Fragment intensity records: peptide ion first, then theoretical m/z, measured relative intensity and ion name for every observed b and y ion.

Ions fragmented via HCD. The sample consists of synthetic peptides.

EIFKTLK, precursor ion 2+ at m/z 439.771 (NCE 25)
147.113 (296) "y1"
243.134 (149) "b2"
245.173 (4) "y4²⁺"
260.197 (67) "y2"
318.708 (208) "y5²⁺"
361.245 (220) "y3"
375.250 (114) "y6²⁺"
390.202 (5) "b3"
489.340 (222) "y4"
518.297 (22) "b4"
619.345 (30) "b5"
636.408 (1000) "y5"
732.429 (76) "b6"
749.492 (43) "y6"

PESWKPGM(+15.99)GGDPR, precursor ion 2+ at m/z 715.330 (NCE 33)
175.119 (81) "y1"
227.103 (70) "b2"
272.172 (1000) "y2"
314.135 (75) "b3"
353.153 (20) "y7²⁺"
500.214 (60) "b4"
628.309 (96) "b5"
802.351 (170) "y8"
930.446 (41) "y9"
1158.488 (227) "b11"

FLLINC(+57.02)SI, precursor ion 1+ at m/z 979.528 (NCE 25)
132.102 (7) "y1"
219.134 (17) "y2"
261.160 (427) "b2"
374.244 (1000) "b3"
379.165 (258) "y3"
487.328 (242) "b4"
493.208 (711) "y4"
601.371 (330) "b5"
606.292 (351) "y5"
719.376 (294) "y6"
761.401 (261) "b6"
832.460 (19) "y7"
848.433 (123) "b7"

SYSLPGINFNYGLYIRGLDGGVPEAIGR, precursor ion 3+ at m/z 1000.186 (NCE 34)
175.119 (129) "y1"
232.140 (40) "y2"
251.103 (458) "b2"
321.682 (17) "y6²⁺"
338.135 (414) "b3"
345.224 (21) "y3"
416.262 (149) "y4"
451.219 (18) "b4"
642.357 (122) "y6"
648.855 (32) "y13²⁺"
705.397 (33) "y14²⁺"
718.377 (29) "b7"
786.928 (50) "y15²⁺"
798.447 (32) "y8"
843.470 (32) "y16²⁺"
855.468 (1000) "y9"
871.981 (175) "y17²⁺"
953.513 (167) "y18²⁺"
970.495 (115) "y10"
979.488 (18) "b9"
1010.534 (192) "y19²⁺"
1083.579 (14) "y11"
1084.068 (162) "y20²⁺"
1141.090 (352) "y21²⁺"
1197.632 (75) "y22²⁺"
1226.143 (155) "y23²⁺"
1227.626 (44) "b23²⁺"
1274.669 (774) "y24²⁺"
1374.727 (40) "y26²⁺"
1426.700 (70) "b13"